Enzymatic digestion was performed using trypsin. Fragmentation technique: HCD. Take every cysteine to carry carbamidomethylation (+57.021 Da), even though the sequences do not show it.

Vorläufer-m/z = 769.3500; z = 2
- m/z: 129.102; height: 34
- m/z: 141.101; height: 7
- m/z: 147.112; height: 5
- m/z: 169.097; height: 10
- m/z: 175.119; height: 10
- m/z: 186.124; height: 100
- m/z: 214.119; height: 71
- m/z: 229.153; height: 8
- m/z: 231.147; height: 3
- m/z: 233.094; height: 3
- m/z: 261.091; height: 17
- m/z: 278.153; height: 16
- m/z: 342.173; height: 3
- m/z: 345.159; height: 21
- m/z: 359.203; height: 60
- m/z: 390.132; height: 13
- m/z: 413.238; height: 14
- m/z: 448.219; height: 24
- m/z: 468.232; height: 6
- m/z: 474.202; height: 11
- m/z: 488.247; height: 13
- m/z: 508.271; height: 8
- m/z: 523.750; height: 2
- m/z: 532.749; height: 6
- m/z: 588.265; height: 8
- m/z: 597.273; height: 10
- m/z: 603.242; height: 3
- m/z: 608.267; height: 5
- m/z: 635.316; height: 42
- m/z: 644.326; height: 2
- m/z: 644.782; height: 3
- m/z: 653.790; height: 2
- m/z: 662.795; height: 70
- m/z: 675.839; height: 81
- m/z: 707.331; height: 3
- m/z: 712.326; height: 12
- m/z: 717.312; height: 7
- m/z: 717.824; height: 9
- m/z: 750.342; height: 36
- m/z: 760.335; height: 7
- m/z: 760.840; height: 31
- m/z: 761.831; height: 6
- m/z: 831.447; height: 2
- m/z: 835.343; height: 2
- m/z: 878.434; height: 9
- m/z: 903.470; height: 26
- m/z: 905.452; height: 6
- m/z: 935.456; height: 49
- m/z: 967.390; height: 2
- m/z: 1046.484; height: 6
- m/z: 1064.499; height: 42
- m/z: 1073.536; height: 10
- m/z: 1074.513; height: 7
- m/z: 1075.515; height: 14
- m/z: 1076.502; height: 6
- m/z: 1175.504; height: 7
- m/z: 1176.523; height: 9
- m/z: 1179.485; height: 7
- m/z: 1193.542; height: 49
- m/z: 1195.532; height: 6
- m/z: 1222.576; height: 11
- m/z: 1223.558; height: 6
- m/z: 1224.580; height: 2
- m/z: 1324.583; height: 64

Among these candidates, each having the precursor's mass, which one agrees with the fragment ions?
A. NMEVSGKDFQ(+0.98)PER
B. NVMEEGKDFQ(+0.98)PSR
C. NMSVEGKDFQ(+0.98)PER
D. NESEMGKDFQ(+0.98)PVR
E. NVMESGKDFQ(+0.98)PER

B, namely NVMEEGKDFQ(+0.98)PSR.

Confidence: 99%
Fragment matches: y1 (175.12), y3 (359.20), y4 (488.25), y5 (635.32), y6 (750.34), y7 (878.43), y8 (935.46), y8++ (468.23), y9 (1064.50), y9++ (532.75), y10 (1193.54), y10++ (597.27), y11 (1324.58), y11++ (662.80), y12++ (712.33), b2 (214.12), b3 (345.16), b4 (474.20), b5 (603.24), y3-NH3 (342.17), y9-H2O (1046.48), y9-H2O++ (523.75), y10-NH3 (1176.52), y10-H2O++ (588.27), y11-H2O++ (653.79), a2 (186.12), precursor-NH3++ (760.84), ME-CO internal (233.09), ME internal (261.09), MEE internal (390.13), GKDF internal (448.22)